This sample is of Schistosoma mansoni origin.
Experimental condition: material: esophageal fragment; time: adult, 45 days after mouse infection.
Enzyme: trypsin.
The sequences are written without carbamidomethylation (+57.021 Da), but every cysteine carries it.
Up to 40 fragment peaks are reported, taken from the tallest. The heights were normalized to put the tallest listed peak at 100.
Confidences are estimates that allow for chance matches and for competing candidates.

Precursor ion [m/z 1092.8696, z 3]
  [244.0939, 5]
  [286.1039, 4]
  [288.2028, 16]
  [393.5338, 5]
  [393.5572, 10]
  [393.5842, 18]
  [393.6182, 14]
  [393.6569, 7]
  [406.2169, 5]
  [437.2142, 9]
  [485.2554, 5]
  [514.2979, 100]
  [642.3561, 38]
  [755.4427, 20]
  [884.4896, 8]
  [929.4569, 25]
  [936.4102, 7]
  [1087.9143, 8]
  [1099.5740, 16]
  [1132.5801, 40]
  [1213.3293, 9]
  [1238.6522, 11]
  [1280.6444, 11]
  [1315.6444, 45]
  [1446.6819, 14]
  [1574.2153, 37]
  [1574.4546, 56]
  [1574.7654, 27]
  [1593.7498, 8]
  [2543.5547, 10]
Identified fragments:
288.2028,y2 +IR
514.2979,y4 +PE
642.3561,y5 +Q
755.4427,y6 +I
884.4896,y7 +E
1099.5740,y9 +NT
1315.6444,y11 +SE
1446.6819,y12 +M
1593.7498,y13 +F
244.0939,b2 +NE
929.4569,b8
1238.6522,b11 +PVL
Candidates, best first:
- NEELDKVTPVLTDSAAFMSENTEIQPEIR	90%
Elemental formula: C140H226N36O52S; Calculated monoisotopic mass: 3275.5868 Da; Precursor mass error: +0.1 ppm; Matched intensity: 52%; Bonds covered: 12 of 28; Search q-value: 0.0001; From protein: Mitochondrial proton/calcium exchanger protein (A0A5K4F3M2); Organism: Schistosoma mansoni